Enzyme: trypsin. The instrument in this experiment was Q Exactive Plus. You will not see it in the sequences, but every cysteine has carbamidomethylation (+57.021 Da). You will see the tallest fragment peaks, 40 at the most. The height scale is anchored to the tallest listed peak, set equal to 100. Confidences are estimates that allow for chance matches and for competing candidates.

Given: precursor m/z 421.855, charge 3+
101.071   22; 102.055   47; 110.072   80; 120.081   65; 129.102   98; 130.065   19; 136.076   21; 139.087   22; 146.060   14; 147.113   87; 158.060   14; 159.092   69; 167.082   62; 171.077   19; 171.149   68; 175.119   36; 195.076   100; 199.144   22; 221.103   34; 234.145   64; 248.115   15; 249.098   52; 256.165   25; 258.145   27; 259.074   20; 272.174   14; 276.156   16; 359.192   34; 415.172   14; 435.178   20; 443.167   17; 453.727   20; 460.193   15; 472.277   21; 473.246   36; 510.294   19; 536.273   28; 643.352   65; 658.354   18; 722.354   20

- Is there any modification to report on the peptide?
  Yes (oxidation on M2 and oxidation on M7).

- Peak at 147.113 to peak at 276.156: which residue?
  The separation is 129.043, consistent with glutamate (E) at residue mass 129.043.

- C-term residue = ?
  Lysine (K)

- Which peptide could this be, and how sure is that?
  EM(ox)QHWIM(ox)EK 0.99

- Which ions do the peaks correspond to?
  101.071 → immonium Q
102.055 → a_1
110.072 → immonium H
129.102 → y_1-H2O
147.113 → y_1
159.092 → immonium W
258.145 → y_2-H2O
259.074 → b_2-H2O
276.156 → y_2
359.192 → y_3-CH4SO
472.277 → y_4-CH4SO
536.273 → y_4
658.354 → y_5-CH4SO
722.354 → y_5

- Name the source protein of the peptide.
  45 kDa calcium-binding protein (A0A8C0LTK9), residues 115 to 123; number of other genes with the same peptide: 2.